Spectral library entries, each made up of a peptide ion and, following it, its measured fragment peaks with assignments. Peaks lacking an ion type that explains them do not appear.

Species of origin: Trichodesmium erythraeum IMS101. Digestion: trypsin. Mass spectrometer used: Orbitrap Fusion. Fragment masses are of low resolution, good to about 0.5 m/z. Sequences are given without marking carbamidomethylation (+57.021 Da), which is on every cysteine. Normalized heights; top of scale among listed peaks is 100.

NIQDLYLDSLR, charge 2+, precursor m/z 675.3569
	136.08 -> 25 <immonium Y>
	175.12 -> 23 <y1>
	200.12 -> 100 <a2>
	228.11 -> 30 <b2>
	288.20 -> 8 <y2>
	339.19 -> 8 <b3-NH3>
	357.17 -> 15 <y3-H2O>
	375.20 -> 50 <y3>
	376.19 -> 9 <y3 M+1>
	453.17 -> 7 <b4-H2O>
	471.17 -> 8 <b4>
	490.24 -> 23 <y4>
	491.24 -> 7 <y4 M+1>
	603.30 -> 39 <y5>
	604.27 -> 12 <y5 M+1>
	729.34 -> 12 <b6-H2O>
	747.31 -> 27 <b6>
	766.36 -> 53 <y6>
	767.39 -> 26 <y6 M+1>
	879.47 -> 63 <y7>
	880.46 -> 30 <y7 M+1>
	977.48 -> 9 <y8-NH3>
	994.50 -> 56 <y8>
	995.52 -> 32 <y8 M+1>
	1105.49 -> 29 <y9-NH3>
	1106.42 -> 16 <y9-NH3 M+1>
	1122.49 -> 65 <y9>
	1123.54 -> 33 <y9 M+1>
Estimated confidence: 99%

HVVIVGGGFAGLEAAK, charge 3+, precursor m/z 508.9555
	120.16 -> 46 <immonium F>
	129.03 -> 31 <y1-H2O>
	147.13 -> 24 <y1>
	209.12 -> 17 <a2>
	218.15 -> 14 <y2>
	237.15 -> 21 <b2>
	272.13 -> 14 <y3-NH3>
	289.08 -> 13 <y3>
	303.11 -> 25 <b6++>
	318.10 -> 25 <b3-H2O>
	336.10 -> 33 <b3>
	400.15 -> 19 <y4-H2O>
	418.14 -> 23 <y4>
	449.26 -> 59 <b4>
	548.25 -> 33 <b5>
	588.25 -> 100 <y6>
	589.26 -> 24 <y6 M+1>
	659.30 -> 80 <y7>
	701.33 -> 13 <b8-H2O>
	719.32 -> 71 <b8>
	720.34 -> 16 <b8 M+1>
Estimated confidence: 99%

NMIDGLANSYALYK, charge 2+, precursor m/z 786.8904
	129.14 -> 29 <y1-H2O>
	136.09 -> 24 <immonium Y>
	147.07 -> 29 <y1>
	218.07 -> 100 <a2>
	246.09 -> 66 <b2>
	310.14 -> 35 <y2>
	341.10 -> 19 <b3-H2O>
	359.14 -> 28 <b3>
	423.23 -> 26 <y3>
	474.30 -> 17 <b4>
	494.25 -> 26 <y4>
	698.20 -> 19 <b7-NH3>
	744.42 -> 49 <y6>
	858.41 -> 23 <y7>
	929.42 -> 54 <y8>
	930.40 -> 17 <y8 M+1>
	1099.57 -> 33 <y10>
	1214.61 -> 59 <y11>
	1215.48 -> 25 <y11 M+1>
Estimated confidence: 99%